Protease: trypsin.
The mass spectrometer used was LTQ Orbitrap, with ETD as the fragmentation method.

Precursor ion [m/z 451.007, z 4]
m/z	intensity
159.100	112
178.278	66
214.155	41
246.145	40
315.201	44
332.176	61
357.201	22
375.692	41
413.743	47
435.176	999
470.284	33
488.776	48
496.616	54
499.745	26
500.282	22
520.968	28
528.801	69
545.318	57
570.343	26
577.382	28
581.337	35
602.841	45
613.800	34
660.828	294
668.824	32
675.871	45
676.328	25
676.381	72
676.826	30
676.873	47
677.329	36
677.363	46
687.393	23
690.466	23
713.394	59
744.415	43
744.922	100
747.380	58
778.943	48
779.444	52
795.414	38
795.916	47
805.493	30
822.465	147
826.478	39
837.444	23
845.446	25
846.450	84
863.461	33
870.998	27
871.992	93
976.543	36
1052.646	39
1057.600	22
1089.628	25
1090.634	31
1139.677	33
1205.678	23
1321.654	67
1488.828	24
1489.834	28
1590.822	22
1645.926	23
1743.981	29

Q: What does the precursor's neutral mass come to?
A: Evaluating 4 × (m/z − 1.00728) gives 1799.999 Da.

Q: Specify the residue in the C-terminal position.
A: R (arginine).

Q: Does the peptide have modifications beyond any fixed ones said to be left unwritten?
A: No.

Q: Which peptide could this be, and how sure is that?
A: DLKPQNILLSYANRR
ID confidence: 99%

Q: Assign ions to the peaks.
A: {"159.10": "z1", "246.15": "c2", "315.20": "z2", "332.18": "z5²⁺", "357.20": "c6²⁺", "375.69": "z6²⁺", "413.74": "c7²⁺", "470.28": "c8²⁺", "488.78": "z8²⁺", "500.28": "z4", "545.32": "z9²⁺", "570.34": "c10²⁺", "687.39": "c12²⁺", "713.39": "c6", "744.42": "c13²⁺", "778.94": "z13²⁺", "779.44": "z13²⁺ M+1", "822.47": "c14²⁺", "826.48": "c7", "863.46": "z7", "976.54": "z8", "1052.65": "c9", "1089.63": "z9", "1090.63": "z9+H", "1139.68": "c10"}